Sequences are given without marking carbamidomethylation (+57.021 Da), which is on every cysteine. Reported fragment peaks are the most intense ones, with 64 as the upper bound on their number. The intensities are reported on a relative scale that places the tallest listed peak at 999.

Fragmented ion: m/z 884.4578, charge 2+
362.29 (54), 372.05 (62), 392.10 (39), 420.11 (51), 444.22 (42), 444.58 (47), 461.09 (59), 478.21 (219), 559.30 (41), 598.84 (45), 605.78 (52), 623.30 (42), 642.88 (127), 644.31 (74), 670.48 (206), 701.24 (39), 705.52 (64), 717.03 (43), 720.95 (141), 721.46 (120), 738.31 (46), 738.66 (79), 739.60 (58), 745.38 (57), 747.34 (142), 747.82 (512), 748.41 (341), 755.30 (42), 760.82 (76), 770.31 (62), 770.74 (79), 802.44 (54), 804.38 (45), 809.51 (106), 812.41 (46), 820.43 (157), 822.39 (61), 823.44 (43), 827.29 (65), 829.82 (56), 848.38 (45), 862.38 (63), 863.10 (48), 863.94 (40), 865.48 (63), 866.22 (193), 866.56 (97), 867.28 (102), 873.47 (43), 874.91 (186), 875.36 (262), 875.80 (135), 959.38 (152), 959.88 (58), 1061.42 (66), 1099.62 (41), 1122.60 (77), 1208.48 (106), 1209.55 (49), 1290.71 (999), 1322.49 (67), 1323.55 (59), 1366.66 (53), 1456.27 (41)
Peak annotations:
m/z 959.38: y9+
m/z 1122.60: y10+
m/z 1290.71: y12+
m/z 478.21: b4+
m/z 809.51: b7+
m/z 875.36: precursor-H2O++
Sequences that fit:
1. NILHPAYPGSVYHATK, strong, 90%
Modifications: none
Calculated monoisotopic mass: 1766.9104 Da
Matched intensity: 27%
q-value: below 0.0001
Observed mass: 1766.901 Da
Order taken from the database: N1-H4, P5-A6, P8-K16

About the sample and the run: The sample was sourced from Prymnesium parvum. Digestion protease: trypsin. The mass spectrometer used was Orbitrap Fusion, with CID as the fragmentation method. Low-resolution MS/MS; allow 0.5 m/z on fragment masses.